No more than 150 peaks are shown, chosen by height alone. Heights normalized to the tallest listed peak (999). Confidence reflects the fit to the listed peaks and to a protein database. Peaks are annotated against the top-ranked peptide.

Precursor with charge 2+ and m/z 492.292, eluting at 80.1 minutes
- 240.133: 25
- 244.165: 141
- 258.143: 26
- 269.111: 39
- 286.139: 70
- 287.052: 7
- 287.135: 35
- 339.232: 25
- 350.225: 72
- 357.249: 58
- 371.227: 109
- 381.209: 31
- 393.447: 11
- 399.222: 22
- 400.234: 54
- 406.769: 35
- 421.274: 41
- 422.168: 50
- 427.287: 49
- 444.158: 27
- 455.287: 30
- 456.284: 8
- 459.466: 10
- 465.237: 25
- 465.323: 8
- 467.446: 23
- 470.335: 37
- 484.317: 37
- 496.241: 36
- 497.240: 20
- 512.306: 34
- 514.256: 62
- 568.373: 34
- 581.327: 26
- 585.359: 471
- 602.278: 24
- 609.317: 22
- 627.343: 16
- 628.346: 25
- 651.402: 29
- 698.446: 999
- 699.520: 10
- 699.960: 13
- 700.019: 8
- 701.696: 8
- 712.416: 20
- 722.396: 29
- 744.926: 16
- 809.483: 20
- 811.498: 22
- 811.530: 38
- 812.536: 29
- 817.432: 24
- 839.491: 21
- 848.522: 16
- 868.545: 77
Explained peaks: y2 +PK at 244.165, y3 +L at 357.249, y4 +L at 470.335, y5 +D at 585.359, y6 +L at 698.446, y7 +L at 811.530, y8 +G at 868.545, b3 +N(+0.98)GL at 286.139, b4 +L at 399.222, b5 +D at 514.256, b6 +L at 627.343, b3-NH3 at 269.111, b4-H2O at 381.209, b5-H2O at 496.241, b6-H2O at 609.317, b7-H2O at 722.396, a3 at 258.143, a4 at 371.227, LLDL internal at 455.287, b5-H2O+i at 497.240, y7+i at 812.536
Sequences that fit:
1. N(+0.98)GLLDLLPK | firm
Molecular formula: C45H78N10O14
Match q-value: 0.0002
Protein match: Hydrogenase expression/formation protein HypD (Fjoh_3912, A5FCZ4)
Location: 44-52
Organism: Flavobacterium johnsoniae
Precursor neutral mass: 982.569 Da

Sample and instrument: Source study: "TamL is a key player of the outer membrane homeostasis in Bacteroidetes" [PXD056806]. Biological source: Flavobacterium johnsoniae. Conditions of this sample: medium: CYE medium. Enzyme: trypsin. Measurements were performed with timsTOF Pro as the instrument.